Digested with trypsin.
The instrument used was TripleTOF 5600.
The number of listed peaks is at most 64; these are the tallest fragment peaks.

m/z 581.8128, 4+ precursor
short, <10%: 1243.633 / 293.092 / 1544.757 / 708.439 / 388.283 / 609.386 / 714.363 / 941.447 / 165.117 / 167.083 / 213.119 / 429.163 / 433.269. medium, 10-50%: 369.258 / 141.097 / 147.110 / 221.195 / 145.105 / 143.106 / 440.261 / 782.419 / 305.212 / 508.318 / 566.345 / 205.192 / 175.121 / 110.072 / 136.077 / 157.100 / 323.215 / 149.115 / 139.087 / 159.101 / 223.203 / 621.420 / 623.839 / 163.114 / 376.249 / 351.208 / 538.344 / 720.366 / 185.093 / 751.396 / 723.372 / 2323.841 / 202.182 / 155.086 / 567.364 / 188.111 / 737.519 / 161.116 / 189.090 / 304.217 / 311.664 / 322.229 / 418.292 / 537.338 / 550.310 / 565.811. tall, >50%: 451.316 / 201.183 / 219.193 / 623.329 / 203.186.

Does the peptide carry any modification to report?
Yes, specifically an iTRAQ 8-plex tag on the N-terminus, an iTRAQ 8-plex tag on K1 and an iTRAQ 8-plex tag on K12.

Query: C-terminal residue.
Lysine [K].

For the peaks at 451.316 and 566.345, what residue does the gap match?
They sit 115.029 apart, and that matches aspartate (D) (residue mass 115.027).

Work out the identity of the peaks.
y1	451.316
b5^2	623.329
b1^2	369.258
y4	782.419
tag ion	305.212
y2	566.345
Imm-Y	136.077
b1	737.519
b4^2	565.811
internal-PSED	429.163

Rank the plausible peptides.
* [iTRAQ8plex]-K[iTRAQ8plex]YDDDISPSEDK[iTRAQ8plex] | 99%

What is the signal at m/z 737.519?
m/z 737.519: b1, the first residue (K), charge 1+.

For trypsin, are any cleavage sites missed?
1, on the C-terminal side of K1.

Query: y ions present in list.
y1, y2 and y4.

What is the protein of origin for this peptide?
Kinesin light chain 1 (KLC1, Q07866), residues 156 to 167.